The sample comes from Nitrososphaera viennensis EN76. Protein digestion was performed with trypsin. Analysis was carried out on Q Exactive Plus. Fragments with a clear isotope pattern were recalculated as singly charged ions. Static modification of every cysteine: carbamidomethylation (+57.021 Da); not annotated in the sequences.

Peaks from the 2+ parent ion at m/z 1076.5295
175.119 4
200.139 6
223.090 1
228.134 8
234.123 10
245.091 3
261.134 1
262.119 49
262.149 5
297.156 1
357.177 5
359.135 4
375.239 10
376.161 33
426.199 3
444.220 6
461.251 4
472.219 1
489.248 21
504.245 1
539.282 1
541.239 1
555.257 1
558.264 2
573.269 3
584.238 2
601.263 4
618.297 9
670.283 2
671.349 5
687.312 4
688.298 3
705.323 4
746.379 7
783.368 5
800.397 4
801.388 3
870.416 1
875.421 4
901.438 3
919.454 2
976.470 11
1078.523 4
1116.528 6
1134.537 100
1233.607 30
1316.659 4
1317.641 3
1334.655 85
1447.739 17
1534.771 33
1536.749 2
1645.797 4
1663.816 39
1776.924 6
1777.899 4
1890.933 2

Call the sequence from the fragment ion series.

The neutral mass of the precursor (m/z 1076.5295, 2+) is 2151.044 Da.

y fragments, read from the C-terminus, starting with one water and one proton (19.018):
y1 175.119: +156.101 = R
y2 262.149: +87.030 = S
y3 375.239: +113.090 = L/I
y 746.379: +371.140 = an open gap
y 875.421: +129.042 = E
y 976.470: +101.049 = T
y 1134.537: +158.067 = tentatively A + S, or G + T, order unknown
y 1233.607: +99.070 = V
y 1334.655: +101.048 = T
y 1447.739: +113.084 = L/I
y 1534.771: +87.032 = S
y 1663.816: +129.045 = E
Step from the last y ion to MH+: 488.24 = an open gap

Beginning at a proton (1.007), read the b ions from the N-terminus:
b2 262.119: +261.112 = tentatively F + N, order unknown
b3 376.161: +114.042 = N
b4 489.248: +113.087 = L/I
b6 705.323: +216.075 = tentatively D + T, or E + S, order unknown
b8 919.454: +214.131 = tentatively L/I + T, order unknown

Putting the steps together: [gap 261.112]NLESLTV[gap 158.067]TE[gap 371.140]LSR. This is not a full sequence. L = Leu or Ile.

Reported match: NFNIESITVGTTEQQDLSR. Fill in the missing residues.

NF accounts for the 261.112 gap (calc. 261.111).
GT accounts for the 158.067 gap (calc. 158.069).
QQD accounts for the 371.140 gap (calc. 371.144).
Its calculated mass is 2151.044 Da, and the precursor gives 2151.044.

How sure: 0.99
Fragment annotation:
- y10, 1134.537
- y12, 1334.655
- b2, 262.119
- y15, 1663.816
- b3, 376.161
- y14, 1534.771
- y11, 1233.607
- b4, 489.248
- y13, 1447.739
- y8, 976.470
- y3, 375.239
- a2, 234.123
- internal-NI, 228.134
- y6, 746.379
- y10-18, 1116.528
- internal-NI-28, 200.139
- y2, 262.149
- internal-NIE, 357.177
- b3-17, 359.135
- b6-18, 687.312
- y7, 875.421
- a4, 461.251
- b7-18, 800.397
- y1, 175.119
- b5-17, 601.263
- b6, 705.323
- b2-17, 245.091
- b8-18, 901.438
- y12-17, 1317.641
- b6-17, 688.298
- b8, 919.454
- b4-17, 472.219
- internal-FNIE, 504.245